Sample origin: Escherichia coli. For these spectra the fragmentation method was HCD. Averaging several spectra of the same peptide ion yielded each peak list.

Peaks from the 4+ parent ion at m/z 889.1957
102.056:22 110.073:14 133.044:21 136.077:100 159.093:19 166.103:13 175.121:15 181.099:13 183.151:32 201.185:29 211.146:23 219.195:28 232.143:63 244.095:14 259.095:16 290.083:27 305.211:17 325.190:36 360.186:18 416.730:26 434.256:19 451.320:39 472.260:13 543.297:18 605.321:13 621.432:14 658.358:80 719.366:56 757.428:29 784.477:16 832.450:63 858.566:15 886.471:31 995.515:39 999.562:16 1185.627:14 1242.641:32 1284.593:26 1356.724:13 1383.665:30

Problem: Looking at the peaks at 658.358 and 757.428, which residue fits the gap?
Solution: For a gap of 99.070, the match is valine (V), with residue mass 99.068.

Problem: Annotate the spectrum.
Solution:
  102.056 imm(E)
  133.044 imm(C(cam))
  136.077 imm(Y)
  175.121 y1
  183.151 internal-PI-CO
  211.146 internal-PI
  232.143 y2
  244.095 internal-GGE
  290.083 internal-C[+57.0215]E
  305.211 tag ion
  325.190 internal-PIN
  434.256 b1
  472.260 internal-PINF
  543.297 y5-H2O
  605.321 b3
  658.358 y6
  719.366 b4
  757.428 y7
  832.450 b5
  886.471 y8
  995.515 b6
  999.562 y9
  1185.627 y11
  1242.641 y12
  1284.593 b8
  1383.665 b9

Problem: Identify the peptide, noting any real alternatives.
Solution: [+304.2054]-EGNNLYC[+57.0215]EVPINFAMAALGGEIEVPTLDGR
Conf.: 99%

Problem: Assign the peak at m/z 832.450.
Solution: The peak at m/z 832.450 belongs to b5, i.e. the first 5 residues (EGNNL), charge 1+.

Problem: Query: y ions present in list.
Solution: y1, y2, y6, y7, y8, y9, y11 and y12.

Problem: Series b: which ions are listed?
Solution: b1, b3, b4, b5, b6, b8 and b9.